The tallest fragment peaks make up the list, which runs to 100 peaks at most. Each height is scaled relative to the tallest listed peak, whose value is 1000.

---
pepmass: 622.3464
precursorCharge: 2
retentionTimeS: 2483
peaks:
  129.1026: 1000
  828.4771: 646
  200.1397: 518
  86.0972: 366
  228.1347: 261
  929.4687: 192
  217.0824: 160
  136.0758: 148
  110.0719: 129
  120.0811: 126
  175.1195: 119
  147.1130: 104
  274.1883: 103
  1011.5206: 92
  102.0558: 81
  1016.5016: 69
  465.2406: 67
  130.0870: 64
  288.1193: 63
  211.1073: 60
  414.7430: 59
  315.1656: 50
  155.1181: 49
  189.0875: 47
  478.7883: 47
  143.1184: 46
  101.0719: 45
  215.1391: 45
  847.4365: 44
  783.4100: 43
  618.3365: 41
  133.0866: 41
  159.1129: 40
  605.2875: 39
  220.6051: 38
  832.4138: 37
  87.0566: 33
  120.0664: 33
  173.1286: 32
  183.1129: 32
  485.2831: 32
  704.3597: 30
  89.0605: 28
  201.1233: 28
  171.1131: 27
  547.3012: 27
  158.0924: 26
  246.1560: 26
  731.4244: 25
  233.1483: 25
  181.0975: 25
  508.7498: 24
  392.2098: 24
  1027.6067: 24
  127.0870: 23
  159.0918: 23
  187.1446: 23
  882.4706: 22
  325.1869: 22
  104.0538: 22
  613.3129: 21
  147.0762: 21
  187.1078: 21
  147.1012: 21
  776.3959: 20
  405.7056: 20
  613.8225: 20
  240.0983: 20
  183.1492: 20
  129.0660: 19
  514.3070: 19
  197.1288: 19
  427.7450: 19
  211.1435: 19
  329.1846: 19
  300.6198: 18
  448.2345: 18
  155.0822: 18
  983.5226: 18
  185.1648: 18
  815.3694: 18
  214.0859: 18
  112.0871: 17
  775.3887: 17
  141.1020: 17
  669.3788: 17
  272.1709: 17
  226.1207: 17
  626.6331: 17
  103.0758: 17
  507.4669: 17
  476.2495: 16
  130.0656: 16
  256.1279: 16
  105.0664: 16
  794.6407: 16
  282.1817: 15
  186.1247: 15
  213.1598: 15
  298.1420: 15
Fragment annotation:
m/z 175.1195: y1 +R
m/z 448.2345: y4 +CLG
m/z 547.3012: y5 +V
m/z 618.3365: y6 +A
m/z 731.4244: y7 +L
m/z 828.4771: y8 +P
m/z 414.7430: y8^2
m/z 478.7883: y9^2 +K
m/z 1027.6067: y10 +A
m/z 514.3070: y10^2
m/z 217.0824: b2 +SE
m/z 288.1193: b3 +A
m/z 158.0924: y1-NH3
m/z 189.0875: a2
m/z 282.1817: internal PLA
m/z 329.1846: internal EAK
m/z 86.0972: imm(L/I)
m/z 102.0558: imm(E)
m/z 112.0871: imm(R-NH3)
Suggested sequence: SEAKPLAVCLGR
Certainty: high
PTMs: none
Theoretical neutral mass: 1242.6754 Da
Backbone bonds with an ion: 8 of 11
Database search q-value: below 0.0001

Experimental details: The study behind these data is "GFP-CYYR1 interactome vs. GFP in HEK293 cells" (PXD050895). The material is from Homo sapiens. Sample details: strain: HEK293; material: cell lysate; extract: GFP-Trap affinity pull-down. Digested with trypsin. Fragmentation by HCD; spectra measured on Q Exactive HF-X.